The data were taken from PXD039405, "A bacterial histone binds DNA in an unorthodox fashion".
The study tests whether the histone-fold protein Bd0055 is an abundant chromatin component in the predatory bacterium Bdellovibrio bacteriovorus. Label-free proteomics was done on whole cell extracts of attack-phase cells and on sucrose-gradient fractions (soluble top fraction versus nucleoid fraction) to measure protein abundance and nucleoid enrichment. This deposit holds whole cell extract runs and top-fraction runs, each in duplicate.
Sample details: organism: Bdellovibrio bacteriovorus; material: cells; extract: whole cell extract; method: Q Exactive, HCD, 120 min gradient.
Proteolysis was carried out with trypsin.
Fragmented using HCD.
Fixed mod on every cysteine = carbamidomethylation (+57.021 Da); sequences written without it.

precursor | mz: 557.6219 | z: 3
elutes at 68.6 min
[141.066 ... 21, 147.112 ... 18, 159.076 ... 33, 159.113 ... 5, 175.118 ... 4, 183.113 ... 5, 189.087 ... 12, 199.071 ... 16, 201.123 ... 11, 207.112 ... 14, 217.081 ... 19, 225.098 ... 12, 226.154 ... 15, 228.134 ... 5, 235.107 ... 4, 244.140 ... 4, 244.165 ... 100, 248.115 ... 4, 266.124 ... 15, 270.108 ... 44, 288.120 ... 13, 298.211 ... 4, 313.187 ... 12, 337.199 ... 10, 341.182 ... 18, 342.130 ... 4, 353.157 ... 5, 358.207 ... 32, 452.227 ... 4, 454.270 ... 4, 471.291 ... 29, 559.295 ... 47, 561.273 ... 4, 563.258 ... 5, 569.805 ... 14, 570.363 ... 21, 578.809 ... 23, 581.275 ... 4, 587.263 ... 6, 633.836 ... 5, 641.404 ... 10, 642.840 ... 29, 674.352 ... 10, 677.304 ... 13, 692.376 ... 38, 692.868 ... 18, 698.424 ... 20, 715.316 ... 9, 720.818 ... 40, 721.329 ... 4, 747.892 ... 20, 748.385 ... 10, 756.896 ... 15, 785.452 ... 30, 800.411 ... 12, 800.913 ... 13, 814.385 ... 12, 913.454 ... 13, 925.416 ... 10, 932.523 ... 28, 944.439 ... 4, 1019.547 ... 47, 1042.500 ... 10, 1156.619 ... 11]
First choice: ASEVGAHSFSGAVLNPK, confident
Molecular formula: C73H115N21O24; Calculated monoisotopic mass: 1669.8424 Da; Mass error: +0.9 ppm; Bonds covered: 15 of 16; Residues the ladder does not order: G5-A6
Interpreted peaks:
y1 147.112
y2 244.165
y3 358.207
y4 471.291
y5 570.363
y6 641.404
y7 698.424
y8 785.452
y9 932.523
y10 1019.547
y11 1156.619
y11^2 578.809
y13^2 642.840
y14^2 692.376
y15^2 756.896
y16^2 800.411
b2 159.076
b3 288.120
y2-18 226.154
y3-17 341.182
y4-17 454.270
y11-18^2 569.805
y13-18^2 633.836
y15-18^2 747.892
y15-17^2 748.385
b2-18 141.066
b3-18 270.108
b8-18 721.329
internal-SE-28 189.087
internal-SE-18 199.071
internal-SF-28 207.112
internal-SE 217.081
internal-HS 225.098
internal-LN 228.134
internal-SF 235.107
internal-GAH 266.124
internal-GAHS 353.157
y16^2 iso1 800.913